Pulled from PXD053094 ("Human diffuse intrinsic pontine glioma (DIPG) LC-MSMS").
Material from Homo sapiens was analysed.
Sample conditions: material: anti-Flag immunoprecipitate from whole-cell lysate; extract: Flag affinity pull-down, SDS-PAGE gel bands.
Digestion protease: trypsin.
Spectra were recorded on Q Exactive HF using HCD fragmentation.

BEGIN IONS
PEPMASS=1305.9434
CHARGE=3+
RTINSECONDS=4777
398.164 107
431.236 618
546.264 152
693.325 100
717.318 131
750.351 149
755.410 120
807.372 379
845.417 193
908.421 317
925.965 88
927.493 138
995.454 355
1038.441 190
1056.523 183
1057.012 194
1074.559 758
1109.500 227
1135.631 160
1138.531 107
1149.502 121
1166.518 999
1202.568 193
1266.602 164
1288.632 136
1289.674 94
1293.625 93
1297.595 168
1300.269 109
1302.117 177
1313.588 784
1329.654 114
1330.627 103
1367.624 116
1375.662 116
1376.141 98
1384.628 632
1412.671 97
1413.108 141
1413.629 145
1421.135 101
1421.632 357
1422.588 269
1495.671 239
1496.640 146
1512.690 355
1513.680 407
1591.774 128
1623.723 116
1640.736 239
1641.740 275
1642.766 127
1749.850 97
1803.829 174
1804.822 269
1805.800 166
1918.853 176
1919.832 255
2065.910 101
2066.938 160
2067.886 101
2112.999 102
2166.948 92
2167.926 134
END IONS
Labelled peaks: no assignments
Top hit: unassigned